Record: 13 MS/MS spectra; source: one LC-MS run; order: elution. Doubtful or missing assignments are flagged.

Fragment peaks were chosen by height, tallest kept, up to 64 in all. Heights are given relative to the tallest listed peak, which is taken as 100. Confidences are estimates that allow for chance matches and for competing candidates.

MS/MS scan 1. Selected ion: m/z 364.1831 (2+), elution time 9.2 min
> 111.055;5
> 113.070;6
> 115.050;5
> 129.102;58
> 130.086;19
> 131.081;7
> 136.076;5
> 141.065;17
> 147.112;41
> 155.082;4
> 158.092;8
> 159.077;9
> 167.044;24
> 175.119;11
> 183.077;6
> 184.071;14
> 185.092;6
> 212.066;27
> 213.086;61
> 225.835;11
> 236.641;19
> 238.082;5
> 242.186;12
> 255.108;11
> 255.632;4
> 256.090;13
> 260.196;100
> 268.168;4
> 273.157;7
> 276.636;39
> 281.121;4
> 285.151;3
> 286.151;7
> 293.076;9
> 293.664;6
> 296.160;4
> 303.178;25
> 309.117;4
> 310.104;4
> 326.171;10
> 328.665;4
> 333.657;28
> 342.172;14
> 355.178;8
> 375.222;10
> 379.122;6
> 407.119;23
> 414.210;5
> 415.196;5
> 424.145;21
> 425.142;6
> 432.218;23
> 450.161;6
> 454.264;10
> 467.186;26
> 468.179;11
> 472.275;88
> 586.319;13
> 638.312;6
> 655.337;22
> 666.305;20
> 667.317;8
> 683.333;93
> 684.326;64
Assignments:
y1-H2O	129.102
y1-NH3	130.086
a2	131.081
b2-H2O	141.065
y1	147.112
b2	159.077
y4++	236.641
b3-H2O	238.082
y2-H2O	242.186
b3	256.090
y2	260.196
y5-NH3++	276.636
y5++	285.151
internal-N[Ammonia-loss]PD	310.104
internal-PDL	326.171
y6++	328.665
parent-H2O++	355.178
y3	375.222
b5-H2O	450.161
y4-H2O	454.264
y4	472.275
y6-H2O	638.312
Candidate peptides:
- ASN[Ammonia-loss]PDLK	70%
- none of these	30%

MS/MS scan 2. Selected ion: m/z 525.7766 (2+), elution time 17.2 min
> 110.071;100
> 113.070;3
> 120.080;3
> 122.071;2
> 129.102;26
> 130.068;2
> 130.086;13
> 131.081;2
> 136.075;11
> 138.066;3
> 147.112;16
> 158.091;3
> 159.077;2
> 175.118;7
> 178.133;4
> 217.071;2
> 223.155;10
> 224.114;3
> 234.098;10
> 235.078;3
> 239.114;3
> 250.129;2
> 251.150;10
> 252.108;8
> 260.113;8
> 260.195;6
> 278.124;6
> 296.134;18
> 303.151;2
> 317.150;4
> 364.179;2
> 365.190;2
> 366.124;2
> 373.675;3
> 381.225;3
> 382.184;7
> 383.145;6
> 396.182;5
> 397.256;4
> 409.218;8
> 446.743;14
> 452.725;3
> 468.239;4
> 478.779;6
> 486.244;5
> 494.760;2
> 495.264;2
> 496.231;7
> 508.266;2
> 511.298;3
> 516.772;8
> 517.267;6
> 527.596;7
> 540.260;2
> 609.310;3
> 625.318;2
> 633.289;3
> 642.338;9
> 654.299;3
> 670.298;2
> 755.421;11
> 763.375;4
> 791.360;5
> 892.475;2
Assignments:
imm H	110.071
y1-H2O	129.102
y1-NH3	130.086
a2	131.081
y1	147.112
b2	159.077
internal-HL-CO	223.155
internal-NH-CO	224.114
internal-TH	239.114
internal-HL	251.150
internal-NH	252.108
y2	260.195
b3-H2O	278.124
b3	296.134
internal-NHL	365.190
a4	381.225
internal-MNH	383.145
b7++	396.182
y3	397.256
b4	409.218
y7++	446.743
b8++	452.725
internal-HLMN	496.231
y4	511.298
parent-H2O++	516.772
parent-NH3++	517.267
b5	540.260
y5-NH3	625.318
y5	642.338
b6	654.299
y6	755.421
b7	791.360
y7	892.475
Candidate peptides:
- GTHLMNHLK	99%
Chemical formula: C45H75N15O12S
Theoretical neutral mass: 1049.5440 Da
Precursor error: -5.1 ppm
Bonds covered: 7 of 8
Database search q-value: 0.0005
Order not shown by the fragments: G1-T2

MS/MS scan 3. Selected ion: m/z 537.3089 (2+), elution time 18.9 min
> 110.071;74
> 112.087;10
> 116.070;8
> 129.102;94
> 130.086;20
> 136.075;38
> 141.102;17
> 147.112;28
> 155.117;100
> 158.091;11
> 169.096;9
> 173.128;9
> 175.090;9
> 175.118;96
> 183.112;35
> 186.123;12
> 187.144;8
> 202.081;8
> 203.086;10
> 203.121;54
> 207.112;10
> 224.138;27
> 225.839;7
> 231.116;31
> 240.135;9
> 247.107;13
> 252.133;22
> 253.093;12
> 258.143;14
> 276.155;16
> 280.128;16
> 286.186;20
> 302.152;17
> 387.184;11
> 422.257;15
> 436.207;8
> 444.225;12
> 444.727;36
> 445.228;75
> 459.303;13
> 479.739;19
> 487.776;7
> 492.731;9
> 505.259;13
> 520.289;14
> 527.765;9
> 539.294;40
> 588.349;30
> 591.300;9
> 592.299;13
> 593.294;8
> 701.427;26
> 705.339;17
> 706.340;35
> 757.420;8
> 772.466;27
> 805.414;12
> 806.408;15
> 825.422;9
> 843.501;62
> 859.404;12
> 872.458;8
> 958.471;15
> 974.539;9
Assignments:
imm R-NH3	112.087
y1-NH3	158.091
y1	175.118
a2	203.121
b2	231.116
b3	302.152
y7++	422.257
y3	459.303
y8++	487.776
y4	588.349
y5	701.427
y6	772.466
y7	843.501
y8	974.539
Candidate peptides:
- VMAAIEK[Carbamidomethyl]VR	70%
- none of these	30%

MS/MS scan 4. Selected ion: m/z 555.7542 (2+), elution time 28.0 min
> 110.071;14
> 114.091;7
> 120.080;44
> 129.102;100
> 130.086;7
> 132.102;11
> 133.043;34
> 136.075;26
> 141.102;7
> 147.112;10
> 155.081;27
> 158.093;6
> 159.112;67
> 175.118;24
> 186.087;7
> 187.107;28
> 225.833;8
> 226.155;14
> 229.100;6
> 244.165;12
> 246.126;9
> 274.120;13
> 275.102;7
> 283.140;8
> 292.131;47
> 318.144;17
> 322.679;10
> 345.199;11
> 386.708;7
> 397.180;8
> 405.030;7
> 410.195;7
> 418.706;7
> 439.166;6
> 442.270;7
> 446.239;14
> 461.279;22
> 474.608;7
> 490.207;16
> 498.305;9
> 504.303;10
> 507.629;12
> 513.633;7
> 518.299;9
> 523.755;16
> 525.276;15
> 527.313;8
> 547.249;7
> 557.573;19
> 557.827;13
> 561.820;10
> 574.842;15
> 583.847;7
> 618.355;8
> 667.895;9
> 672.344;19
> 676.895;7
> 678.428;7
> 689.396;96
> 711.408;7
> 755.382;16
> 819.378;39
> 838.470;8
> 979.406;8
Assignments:
y1-H2O	114.091
imm F	120.080
y1	132.102
imm C(cam)	133.043
b2	226.155
y2-H2O	274.120
internal-PGQ	283.140
y2	292.131
internal-PGQN	397.180
b7++	410.195
y3	439.166
b8++	490.207
parent-CH4SO++	523.755
b5	525.276
b6	672.344
b7-CH4SO	755.382
b7	819.378
b8	979.406
Candidate peptides:
- KPGQNFM[Oxidation]C[Carbamidomethyl]L	99%
Chemical formula: C47H75N13O14S2
Theoretical neutral mass: 1109.4998 Da
Precursor error: -5.3 ppm
Bonds covered: 5 of 8
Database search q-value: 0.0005
Order not shown by the fragments: K1-P2, G3-N5

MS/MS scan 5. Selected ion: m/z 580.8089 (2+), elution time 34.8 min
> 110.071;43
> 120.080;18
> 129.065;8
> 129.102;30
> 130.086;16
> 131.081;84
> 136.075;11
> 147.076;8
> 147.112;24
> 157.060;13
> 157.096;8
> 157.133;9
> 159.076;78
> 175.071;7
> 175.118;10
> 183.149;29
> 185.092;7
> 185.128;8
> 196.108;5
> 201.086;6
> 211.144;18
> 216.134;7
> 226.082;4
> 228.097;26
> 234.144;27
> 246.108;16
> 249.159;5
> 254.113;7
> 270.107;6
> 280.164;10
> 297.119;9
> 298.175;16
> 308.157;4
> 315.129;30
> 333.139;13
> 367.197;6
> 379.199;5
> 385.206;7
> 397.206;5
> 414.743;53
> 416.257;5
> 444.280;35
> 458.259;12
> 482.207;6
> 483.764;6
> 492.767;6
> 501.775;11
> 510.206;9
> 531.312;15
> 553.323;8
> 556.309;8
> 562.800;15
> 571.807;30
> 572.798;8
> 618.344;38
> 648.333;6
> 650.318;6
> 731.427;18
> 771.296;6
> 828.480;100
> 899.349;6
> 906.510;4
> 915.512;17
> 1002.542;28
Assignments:
y1-H2O	129.102
y1-NH3	130.086
a2	131.081
internal-SS-CO	147.076
y1	147.112
internal-SS-H2O	157.060
internal-SP-CO	157.096
b2	159.076
internal-SS	175.071
internal-PL-CO	183.149
internal-SP	185.092
internal-PL	211.144
y2-H2O	216.134
b3-H2O	228.097
y2	234.144
b3	246.108
internal-SPL-H2O	280.164
internal-SPL	298.175
b4-H2O	315.129
b4	333.139
internal-SSPL	385.206
y8++	414.743
y4	444.280
y9++	458.259
y10-H2O++	492.767
y10++	501.775
y5	531.312
parent-H2O++	571.807
y6	618.344
y7	731.427
y8	828.480
y9	915.512
y10	1002.542
Candidate peptides:
- SASSPLSSPLSK	99%
Chemical formula: C49H85N13O19
Theoretical neutral mass: 1159.6085 Da
Precursor error: -4.5 ppm
Bonds covered: 9 of 11
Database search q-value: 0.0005
Order not shown by the fragments: S1-A2, P9-L10

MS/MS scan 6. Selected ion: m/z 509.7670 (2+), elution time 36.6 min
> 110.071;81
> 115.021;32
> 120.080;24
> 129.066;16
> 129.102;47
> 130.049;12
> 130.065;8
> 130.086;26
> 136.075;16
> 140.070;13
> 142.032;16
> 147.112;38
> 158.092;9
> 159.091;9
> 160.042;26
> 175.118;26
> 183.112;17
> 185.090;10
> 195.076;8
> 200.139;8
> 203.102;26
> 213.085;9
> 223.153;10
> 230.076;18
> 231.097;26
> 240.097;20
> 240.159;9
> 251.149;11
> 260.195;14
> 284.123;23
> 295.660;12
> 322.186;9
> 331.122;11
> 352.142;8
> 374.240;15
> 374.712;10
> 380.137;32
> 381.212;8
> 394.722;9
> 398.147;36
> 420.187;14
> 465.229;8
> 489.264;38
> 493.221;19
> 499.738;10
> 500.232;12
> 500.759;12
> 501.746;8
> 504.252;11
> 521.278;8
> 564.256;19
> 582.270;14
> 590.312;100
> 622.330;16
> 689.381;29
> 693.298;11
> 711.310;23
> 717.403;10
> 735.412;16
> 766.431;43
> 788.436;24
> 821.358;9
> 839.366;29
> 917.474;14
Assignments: -
Candidate peptides: unknown

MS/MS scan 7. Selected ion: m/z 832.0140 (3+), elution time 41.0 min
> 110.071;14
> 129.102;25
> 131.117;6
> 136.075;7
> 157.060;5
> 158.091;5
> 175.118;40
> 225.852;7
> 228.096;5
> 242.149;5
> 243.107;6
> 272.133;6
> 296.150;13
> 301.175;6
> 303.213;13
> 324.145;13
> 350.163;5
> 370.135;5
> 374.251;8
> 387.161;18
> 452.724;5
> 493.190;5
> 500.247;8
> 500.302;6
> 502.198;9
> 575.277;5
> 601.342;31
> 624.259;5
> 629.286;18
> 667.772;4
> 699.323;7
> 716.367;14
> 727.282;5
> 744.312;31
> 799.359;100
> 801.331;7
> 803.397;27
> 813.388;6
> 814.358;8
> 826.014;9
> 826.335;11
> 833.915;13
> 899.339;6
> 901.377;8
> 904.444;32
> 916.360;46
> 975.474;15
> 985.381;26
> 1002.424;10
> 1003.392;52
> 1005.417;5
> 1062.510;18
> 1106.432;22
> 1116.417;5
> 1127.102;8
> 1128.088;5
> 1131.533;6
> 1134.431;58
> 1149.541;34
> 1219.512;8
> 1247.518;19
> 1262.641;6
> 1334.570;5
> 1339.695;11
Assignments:
y1-NH3	158.091
y1	175.118
b2	272.133
y6-H3PO4++	301.175
y2	303.213
y6++	350.163
b3-NH3	370.135
y3	374.251
b3	387.161
y9-H3PO4++	452.724
b9-H2O++	493.190
b4	500.247
y5-H3PO4	500.302
b9++	502.198
y12-H3PO4++	575.277
y6-H3PO4	601.342
b11++	624.259
b5	629.286
b12++	667.772
y6	699.323
y7-H3PO4	716.367
b6-NH3	727.282
b6	744.312
parent-H3PO4+++	799.359
b7	801.331
y8-H3PO4	803.397
y7	814.358
parent-H2O+++	826.014
parent-NH3+++	826.335
b8-NH3	899.339
y8	901.377
y9-H3PO4	904.444
b8	916.360
y10-H3PO4	975.474
b9-H2O	985.381
y9	1002.424
b9	1003.392
y11-H3PO4	1062.510
a10	1106.432
b10-H2O	1116.417
b10	1134.431
y12-H3PO4	1149.541
b11	1247.518
y13-H3PO4	1262.641
b12	1334.570
Candidate peptides:
- RDDIEDGDSMISSATSDTGS[Phospho]AKR	80%
- RDDIEDGDSMISSATSDT[Phospho]GSAKR	20%

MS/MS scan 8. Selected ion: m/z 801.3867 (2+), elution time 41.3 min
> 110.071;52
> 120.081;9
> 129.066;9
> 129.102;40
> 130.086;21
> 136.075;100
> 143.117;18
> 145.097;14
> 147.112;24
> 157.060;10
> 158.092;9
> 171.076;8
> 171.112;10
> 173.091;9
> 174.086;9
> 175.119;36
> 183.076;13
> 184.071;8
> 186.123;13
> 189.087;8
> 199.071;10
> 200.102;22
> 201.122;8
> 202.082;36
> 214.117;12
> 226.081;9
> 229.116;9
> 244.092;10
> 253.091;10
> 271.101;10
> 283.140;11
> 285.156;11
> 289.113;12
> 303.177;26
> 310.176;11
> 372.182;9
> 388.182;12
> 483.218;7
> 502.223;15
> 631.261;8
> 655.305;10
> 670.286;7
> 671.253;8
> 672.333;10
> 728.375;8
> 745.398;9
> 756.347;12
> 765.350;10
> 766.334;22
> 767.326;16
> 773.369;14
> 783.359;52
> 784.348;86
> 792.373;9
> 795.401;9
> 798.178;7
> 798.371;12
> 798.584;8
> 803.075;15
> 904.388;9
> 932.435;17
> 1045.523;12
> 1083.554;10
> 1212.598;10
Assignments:
y1-NH3	158.092
y1	175.119
b2-NH3	183.076
b2	200.102
y3	303.177
parent-H2O++	792.373
y8	932.435
y9	1045.523
Candidate peptides:
- AQEDLLEEQKDGAR	70%
- none of these	30%

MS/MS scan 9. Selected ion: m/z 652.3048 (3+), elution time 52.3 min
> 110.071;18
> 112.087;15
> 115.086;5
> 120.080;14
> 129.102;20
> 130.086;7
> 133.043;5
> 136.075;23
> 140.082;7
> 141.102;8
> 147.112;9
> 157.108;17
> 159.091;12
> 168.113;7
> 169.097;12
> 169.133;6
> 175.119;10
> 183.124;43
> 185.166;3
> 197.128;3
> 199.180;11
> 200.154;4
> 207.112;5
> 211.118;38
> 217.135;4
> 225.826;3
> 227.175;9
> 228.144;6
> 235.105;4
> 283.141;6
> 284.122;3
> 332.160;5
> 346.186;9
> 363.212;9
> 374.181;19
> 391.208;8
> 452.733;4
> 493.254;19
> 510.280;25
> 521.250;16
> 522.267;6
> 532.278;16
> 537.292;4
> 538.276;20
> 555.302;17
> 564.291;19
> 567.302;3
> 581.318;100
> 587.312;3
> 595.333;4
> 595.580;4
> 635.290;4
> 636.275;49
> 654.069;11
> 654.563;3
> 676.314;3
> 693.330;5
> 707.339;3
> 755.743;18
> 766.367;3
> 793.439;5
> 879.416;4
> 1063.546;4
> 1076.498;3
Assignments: -
Candidate peptides: unknown

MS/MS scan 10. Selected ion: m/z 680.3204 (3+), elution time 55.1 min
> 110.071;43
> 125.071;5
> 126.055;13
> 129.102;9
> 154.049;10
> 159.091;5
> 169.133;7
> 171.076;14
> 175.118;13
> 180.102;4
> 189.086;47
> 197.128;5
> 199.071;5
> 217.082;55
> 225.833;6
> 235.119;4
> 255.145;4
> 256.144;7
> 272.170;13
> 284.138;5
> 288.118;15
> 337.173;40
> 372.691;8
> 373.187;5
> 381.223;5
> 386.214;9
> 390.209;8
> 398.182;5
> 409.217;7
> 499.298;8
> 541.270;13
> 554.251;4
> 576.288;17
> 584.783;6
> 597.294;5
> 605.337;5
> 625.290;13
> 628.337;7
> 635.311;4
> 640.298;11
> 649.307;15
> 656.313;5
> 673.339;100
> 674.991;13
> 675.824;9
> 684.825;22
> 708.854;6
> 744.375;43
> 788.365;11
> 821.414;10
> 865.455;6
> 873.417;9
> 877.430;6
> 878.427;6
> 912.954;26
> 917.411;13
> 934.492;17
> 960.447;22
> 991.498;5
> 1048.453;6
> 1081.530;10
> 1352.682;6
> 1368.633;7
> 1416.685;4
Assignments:
y1	175.118
y2-NH3	255.145
y2	272.170
y3	386.214
y4	499.298
y5	628.337
b5	649.307
y6	788.365
b8	878.427
y7	917.411
b9	991.498
y8	1048.453
Candidate peptides:
- IKDYEGATLMEC[Carbamidomethyl]ELNPR	90%
Chemical formula: C86H139N23O30S2
Theoretical neutral mass: 2037.9500 Da
Precursor error: -5.2 ppm
Bonds covered: 10 of 16
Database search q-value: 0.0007
Order not shown by the fragments: I1-E5, G6-T8

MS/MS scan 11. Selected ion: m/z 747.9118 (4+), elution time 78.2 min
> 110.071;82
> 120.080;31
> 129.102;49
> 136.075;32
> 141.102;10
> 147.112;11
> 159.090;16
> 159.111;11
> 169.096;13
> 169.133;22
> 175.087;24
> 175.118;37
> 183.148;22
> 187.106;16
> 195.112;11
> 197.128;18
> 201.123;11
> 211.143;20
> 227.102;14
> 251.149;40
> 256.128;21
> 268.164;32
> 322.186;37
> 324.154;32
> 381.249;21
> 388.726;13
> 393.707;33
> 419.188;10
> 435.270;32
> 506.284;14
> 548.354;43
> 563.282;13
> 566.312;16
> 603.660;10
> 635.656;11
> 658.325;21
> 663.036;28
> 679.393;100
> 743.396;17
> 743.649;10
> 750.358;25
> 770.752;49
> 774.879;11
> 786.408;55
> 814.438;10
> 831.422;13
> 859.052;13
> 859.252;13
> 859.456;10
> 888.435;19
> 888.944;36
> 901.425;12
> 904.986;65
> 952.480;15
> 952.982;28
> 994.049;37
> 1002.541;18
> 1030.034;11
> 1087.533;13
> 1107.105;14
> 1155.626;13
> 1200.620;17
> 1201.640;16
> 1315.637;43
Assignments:
imm H	110.071
y1-H2O	129.102
y1	147.112
internal-SV-CO	159.111
internal-SV-H2O	169.096
internal-PI-CO	183.148
internal-SV	187.106
internal-PP	195.112
internal-IS	201.123
internal-PI	211.143
internal-PE	227.102
b2	251.149
b3	322.186
internal-PPE	324.154
b7++	388.726
y6++	393.707
b4	435.270
b5	548.354
y17+++	663.036
b6	679.393
parent-NH3++++	743.649
y20+++	770.752
y6	786.408
y21+++	814.438
y17++	994.049
b9	1002.541
y9	1087.533
y19++	1107.105
y20++	1155.626
y10	1200.620
Candidate peptides:
- LHALLMPPEPIIINHVISVDPNDQK[Carbamidomethyl]K	30%
- LHALLMPPEPIIINHVISVDPND[Carbamidomethyl]QKK	5%
- none of these	65%

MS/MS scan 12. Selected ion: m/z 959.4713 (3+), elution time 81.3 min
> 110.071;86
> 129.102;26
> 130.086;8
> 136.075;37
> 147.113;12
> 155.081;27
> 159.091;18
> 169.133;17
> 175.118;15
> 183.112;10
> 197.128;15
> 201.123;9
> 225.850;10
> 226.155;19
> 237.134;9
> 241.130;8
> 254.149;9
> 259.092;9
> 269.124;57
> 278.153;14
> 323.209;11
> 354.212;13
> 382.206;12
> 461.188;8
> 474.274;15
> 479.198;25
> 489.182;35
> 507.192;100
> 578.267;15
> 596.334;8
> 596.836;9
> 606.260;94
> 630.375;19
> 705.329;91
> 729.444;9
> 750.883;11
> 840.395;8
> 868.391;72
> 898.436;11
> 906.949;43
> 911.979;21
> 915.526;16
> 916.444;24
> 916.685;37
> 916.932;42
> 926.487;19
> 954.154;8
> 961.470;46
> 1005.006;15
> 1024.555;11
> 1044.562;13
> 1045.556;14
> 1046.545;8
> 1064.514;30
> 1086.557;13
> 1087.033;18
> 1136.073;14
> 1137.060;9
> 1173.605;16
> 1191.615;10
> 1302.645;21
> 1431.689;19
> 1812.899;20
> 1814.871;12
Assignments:
imm H	110.071
y1-H2O	129.102
y1-NH3	130.086
imm Y	136.075
y1	147.113
internal-PG	155.081
imm W	159.091
internal-PV-CO	169.133
internal-PV	197.128
internal-HV	237.134
internal-VPG	254.149
internal-EE	259.092
internal-PGN	269.124
y2	278.153
internal-PGNL	382.206
y4	474.274
a5	479.198
b5-H2O	489.182
b5	507.192
a6	578.267
b6	606.260
y5	630.375
b7	705.329
y6	729.444
a8	840.395
b8	868.391
y15-NH3++	898.436
y15++	906.949
y7	915.526
b17++	916.932
y17++	1005.006
y8	1044.562
b10	1064.514
y19++	1136.073
y9	1173.605
y10	1302.645
y11	1431.689
y15	1812.899
Candidate peptides:
- N[Ammonia-loss]NASHVVYPVPGNLEEEEWVRPVMK	35%
- NN[Ammonia-loss]ASHVVYPVPGNLEEEEWVRPVMK	35%
- none of these	30%

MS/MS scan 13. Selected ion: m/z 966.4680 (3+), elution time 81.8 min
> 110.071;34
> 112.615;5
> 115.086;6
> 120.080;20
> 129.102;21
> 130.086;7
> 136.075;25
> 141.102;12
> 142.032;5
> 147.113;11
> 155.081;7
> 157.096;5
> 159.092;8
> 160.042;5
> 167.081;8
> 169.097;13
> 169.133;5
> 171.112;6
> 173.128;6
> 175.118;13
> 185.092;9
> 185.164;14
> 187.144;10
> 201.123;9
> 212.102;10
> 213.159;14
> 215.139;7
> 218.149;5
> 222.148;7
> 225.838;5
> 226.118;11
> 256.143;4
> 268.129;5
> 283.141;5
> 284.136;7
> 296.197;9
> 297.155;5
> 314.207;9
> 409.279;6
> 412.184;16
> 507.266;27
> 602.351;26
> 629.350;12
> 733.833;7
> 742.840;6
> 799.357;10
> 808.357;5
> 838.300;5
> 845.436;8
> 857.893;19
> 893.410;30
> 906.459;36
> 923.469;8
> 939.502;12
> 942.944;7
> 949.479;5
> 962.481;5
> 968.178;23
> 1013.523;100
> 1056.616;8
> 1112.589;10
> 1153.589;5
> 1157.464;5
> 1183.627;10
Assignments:
y1-H2O	129.102
y1-NH3	130.086
y1	147.113
a2	185.164
y2-NH3	201.123
b2	213.159
y2	218.149
internal-PAG	226.118
b3-H2O	296.197
internal-PAGA	297.155
b3	314.207
b4-H2O	409.279
internal-PAGAD	412.184
y11++	507.266
y6	602.351
b6	629.350
y9	845.436
y11	1013.523
y12	1112.589
y13	1183.627
Candidate peptides:
- IVTISDPN[Ammonia-loss]NAGC[Carbamidomethyl]SATMVAVPAGADPSTVAK	20%
- IVTISDPNN[Ammonia-loss]AGC[Carbamidomethyl]SATMVAVPAGADPSTVAK	20%
- none of these	60%

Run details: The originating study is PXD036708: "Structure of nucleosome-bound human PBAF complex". The sample comes from Homo sapiens. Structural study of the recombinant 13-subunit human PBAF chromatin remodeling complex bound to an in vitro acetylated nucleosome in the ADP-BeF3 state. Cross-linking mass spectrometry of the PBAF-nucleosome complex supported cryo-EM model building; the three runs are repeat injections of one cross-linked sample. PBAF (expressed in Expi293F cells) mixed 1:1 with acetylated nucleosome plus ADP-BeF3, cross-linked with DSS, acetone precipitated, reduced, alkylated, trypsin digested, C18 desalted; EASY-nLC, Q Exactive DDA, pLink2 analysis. Sample details: strain: Expi293F; material: purified recombinant PBAF complex bound to acetylated nucleosome; treatment: DSS cross-linking with ADP-BeF3. Peptides were produced with trypsin as the protease. Spectra were recorded on Q Exactive using HCD fragmentation.